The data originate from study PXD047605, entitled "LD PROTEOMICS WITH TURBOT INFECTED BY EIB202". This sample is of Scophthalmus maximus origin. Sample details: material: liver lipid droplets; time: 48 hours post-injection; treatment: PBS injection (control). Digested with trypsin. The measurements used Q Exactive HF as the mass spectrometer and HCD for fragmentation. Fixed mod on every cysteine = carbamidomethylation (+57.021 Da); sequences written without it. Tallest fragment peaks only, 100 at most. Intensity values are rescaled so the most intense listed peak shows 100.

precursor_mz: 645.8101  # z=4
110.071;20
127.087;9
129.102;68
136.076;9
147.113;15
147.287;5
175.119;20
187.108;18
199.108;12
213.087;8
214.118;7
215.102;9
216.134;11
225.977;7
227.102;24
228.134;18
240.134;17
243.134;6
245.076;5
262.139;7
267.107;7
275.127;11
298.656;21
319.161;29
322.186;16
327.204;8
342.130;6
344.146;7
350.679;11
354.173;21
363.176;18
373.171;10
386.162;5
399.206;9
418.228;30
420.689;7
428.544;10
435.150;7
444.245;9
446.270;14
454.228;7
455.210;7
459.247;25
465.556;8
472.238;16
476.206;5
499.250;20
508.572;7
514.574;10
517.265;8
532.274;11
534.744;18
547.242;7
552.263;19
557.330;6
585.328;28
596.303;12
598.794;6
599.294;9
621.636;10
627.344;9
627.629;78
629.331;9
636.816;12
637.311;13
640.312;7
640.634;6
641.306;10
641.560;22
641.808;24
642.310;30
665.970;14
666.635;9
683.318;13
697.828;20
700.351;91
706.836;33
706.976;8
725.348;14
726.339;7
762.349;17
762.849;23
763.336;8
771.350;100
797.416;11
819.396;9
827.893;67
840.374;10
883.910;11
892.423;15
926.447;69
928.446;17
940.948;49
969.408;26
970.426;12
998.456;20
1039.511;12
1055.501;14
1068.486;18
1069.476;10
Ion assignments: 175.12 y1 +R, 322.19 y2 +F, 459.25 y3 +H, 596.30 y4 +H, 298.66 y4++, 725.35 y5 +E, 363.18 y5++, 840.37 y6 +D, 420.69 y6++, 969.41 y7 +E, 1068.49 y8 +V, 534.74 y8++, 598.79 y9++ +K, 642.31 y10++ +S, 428.54 y10+++, 706.84 y11++ +E, 771.35 y12++ +E, 514.57 y12+++, 827.89 y13++ +I, 552.26 y13+++, 892.42 y14++ +E, 940.95 y15++ +P, 627.63 y15+++, 998.46 y16++ +D, 665.97 y16+++, 373.17 b3 +KED, 472.24 b4 +V, 585.33 b5 +I, 700.35 b6 +D, 350.68 b6++, 797.42 b7 +P, 399.21 b7++, 926.45 b8 +E, 928.45 b16++, 354.17 y5-H2O++, 476.21 y7-H2O++, 697.83 y11-H2O++, 762.35 y12-H2O++, 762.85 y12-NH3++, 883.91 y14-NH3++, 240.13 b2-H2O, 454.23 b4-H2O, 455.21 b4-NH3, 683.32 b6-NH3, 640.31 b11-H2O++, 444.25 a4, 557.33 a5, 641.31 prec-H2O++++, 641.56 prec-NH3++++, 187.11 int. DV-CO, 199.11 int. PE-CO, 213.09 int. DP, 215.10 int. DV, 216.13 int. SK, 227.10 int. PE, 243.13 int. EI, 245.08 int. ED, 267.11 int. EH, 275.13 int. HH, 342.13 int. DPE, 344.15 int. EDV, 110.07 immonium H, 599.29 y9++ M+1, 641.81 prec-NH3++++ M+1
Plausible peptides:
#1 KEDVIDPEIEESKVEDEHHFR [0.99]
Modified residues: none
Formula: C111H170N30O41
Calculated monoisotopic mass: 2579.2140 Da
Explained intensity: 74%
Bonds covered: 18 of 20
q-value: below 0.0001
Neutral mass: 2579.211 Da